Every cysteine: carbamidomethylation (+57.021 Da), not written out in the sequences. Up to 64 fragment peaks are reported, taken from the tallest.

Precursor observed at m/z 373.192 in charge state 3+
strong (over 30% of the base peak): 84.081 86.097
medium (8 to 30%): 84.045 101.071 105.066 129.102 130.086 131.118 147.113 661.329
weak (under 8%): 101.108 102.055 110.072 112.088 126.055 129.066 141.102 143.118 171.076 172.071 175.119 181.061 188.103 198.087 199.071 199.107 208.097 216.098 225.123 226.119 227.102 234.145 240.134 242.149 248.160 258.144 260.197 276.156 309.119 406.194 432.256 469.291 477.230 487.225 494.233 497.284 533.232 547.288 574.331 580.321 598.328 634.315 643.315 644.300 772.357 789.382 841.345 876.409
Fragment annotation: {"84.045": "imm. E-18", "84.081": "imm. K-17", "86.097": "imm. L/I", "101.071": "imm. Q", "101.108": "imm. K", "102.055": "imm. E", "112.088": "imm. R-17", "129.102": "y1-18", "130.086": "y1-17", "147.113": "y1", "188.103": "internal QS-28", "198.087": "internal QS-18", "216.098": "internal QS", "225.123": "b2-17", "242.149": "b2", "258.144": "y2-18", "276.156": "y2", "432.256": "y3", "477.230": "b8-18^2", "494.233": "y8-17^2", "547.288": "y4", "643.315": "y5-18", "644.300": "y5-17", "661.329": "y5", "772.357": "y6-17", "789.382": "y6", "876.409": "y7"}
Proposed peptide: IQSQNDREK (confident)
Modifications: none
Elemental formula: C44H76N16O18
Theoretical neutral mass: 1116.5523 Da
Explained intensity: 73%
Order not fixed by the main ion series: I1-Q2

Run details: The material is from Homo sapiens. Sample conditions: material: cell line; strain: OVSAHO. Proteins were proteolysed with trypsin. Fragmentation mode: HCD.